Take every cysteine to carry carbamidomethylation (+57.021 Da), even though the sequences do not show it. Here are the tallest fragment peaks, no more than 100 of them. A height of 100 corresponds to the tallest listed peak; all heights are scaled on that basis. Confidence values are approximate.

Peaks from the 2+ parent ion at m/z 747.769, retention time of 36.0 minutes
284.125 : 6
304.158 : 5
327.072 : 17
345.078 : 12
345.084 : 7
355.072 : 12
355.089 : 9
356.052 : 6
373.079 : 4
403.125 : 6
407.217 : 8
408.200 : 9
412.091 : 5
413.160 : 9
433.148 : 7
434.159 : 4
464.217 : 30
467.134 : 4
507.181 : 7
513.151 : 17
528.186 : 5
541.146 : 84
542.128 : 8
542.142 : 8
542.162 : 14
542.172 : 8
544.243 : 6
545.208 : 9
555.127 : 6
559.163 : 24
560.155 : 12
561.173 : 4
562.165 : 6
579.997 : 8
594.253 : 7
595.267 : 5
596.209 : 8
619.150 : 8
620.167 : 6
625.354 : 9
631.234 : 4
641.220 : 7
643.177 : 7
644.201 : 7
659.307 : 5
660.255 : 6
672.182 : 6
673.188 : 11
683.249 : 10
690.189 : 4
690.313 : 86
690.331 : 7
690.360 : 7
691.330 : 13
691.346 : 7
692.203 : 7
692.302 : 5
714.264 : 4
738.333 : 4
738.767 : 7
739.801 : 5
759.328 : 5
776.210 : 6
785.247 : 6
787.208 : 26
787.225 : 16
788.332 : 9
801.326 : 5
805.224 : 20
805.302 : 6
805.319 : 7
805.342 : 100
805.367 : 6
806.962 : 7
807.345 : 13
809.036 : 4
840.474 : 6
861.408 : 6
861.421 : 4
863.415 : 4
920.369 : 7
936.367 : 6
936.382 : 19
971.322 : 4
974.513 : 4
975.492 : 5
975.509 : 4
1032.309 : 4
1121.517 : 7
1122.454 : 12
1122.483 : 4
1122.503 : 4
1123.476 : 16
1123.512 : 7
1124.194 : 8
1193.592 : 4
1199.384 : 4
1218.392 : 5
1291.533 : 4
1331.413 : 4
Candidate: EY(+79.97)WMDPEGEMK - 99%
Modified residues: phosphorylation on Y2 | Formula: C62H88N13O24PS2 | Cleavages seen: 6 of 10 | From protein: Activated RNA polymerase II transcriptional coactivator p15 (SUB1, P53999) | Position in protein: 87-97 | Order not shown by the fragments: P6-E7, G8-K11
Matched peaks: {"805.342": "y7", "690.313": "y6", "541.146": "b3-H2O", "464.217": "y4", "787.208": "b5-H2O", "559.163": "b3", "805.224": "b5", "936.382": "y8", "355.072": "b2-H2O", "1122.454": "y9", "683.249": "y10(2+)", "345.084": "a2", "738.767": "prec-H2O(2+)", "672.182": "b4-H2O", "284.125": "internal PEG", "373.079": "b2", "1199.384": "b9-H2O"}

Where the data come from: Organism(s): Homo sapiens. Recorded for this sample: strain: HEK293T; material: cell lysate; extract: TiO2 phosphopeptide enrichment. The protease used was trypsin.